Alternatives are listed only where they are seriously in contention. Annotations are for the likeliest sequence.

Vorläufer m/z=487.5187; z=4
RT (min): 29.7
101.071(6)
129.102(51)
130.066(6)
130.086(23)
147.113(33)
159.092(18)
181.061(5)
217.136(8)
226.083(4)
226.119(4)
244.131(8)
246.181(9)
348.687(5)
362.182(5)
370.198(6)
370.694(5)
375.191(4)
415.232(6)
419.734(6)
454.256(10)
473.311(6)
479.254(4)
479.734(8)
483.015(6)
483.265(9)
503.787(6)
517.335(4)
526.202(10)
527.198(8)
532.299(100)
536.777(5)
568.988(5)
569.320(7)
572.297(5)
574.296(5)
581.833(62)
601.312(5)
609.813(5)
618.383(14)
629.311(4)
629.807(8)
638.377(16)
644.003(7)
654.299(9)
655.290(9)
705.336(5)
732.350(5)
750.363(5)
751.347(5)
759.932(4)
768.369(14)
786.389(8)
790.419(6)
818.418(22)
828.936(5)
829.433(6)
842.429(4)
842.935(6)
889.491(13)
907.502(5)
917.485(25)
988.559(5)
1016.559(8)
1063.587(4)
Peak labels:
- 147.113: y1+ +K
- 246.181: y2+ +V
- 473.311: y5+ +GGL
- 907.502: y8+ +YRD
- 454.256: y8++
- 503.787: y9++ +V
- 1063.587: y10+ +G
- 532.299: y10++
- 581.833: y11++ +V
- 638.377: y12++ +I
- 759.932: y14++ +DK
- 568.988: y15+++ +W
- 129.102: y1-H2O+
- 130.086: y1-NH3+
- 889.491: y8-H2O+
- 988.559: y9-H2O+
- 226.083: b2-NH3+
- 526.202: b4-H2O+
- 654.299: b5-H2O+
- 655.290: b5-NH3+
- 768.369: b6-NH3+
- 786.389: b14-NH3++
- 842.429: b15-H2O++
- 842.935: b15-NH3++
- 101.071: a1+
- 483.015: precursor-H2O++++
- 483.265: precursor-NH3++++
- 244.131: internal-DK
- 159.092: immonium W
- 569.320: y15+++ M+1
Shortlist:
* QNWDKIVGVYRDGGLVK [99%]
Modifications: none
Monoisotopic mass: 1946.0374 Da
Precursor mass error: +4.3 ppm
Share of listed intensity explained: 67%
Backbone bonds with an ion: 10 of 16
Observed mass: 1946.046 Da
Residues whose order the peaks leave open: Q1-N2, D4-K5, Y10-D12, G13-L15

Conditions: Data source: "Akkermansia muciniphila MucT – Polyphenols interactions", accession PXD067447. organism=Akkermansia muciniphila ATCC BAA-835. Conditions of this sample: strain: MucT (ATCC BAA-835); material: cells; medium: basal medium; treatment: vehicle control; time: 12 h. The protein sample was treated with trypsin for digestion. Instrument: Orbitrap Exploris 480 (fragmentation by HCD).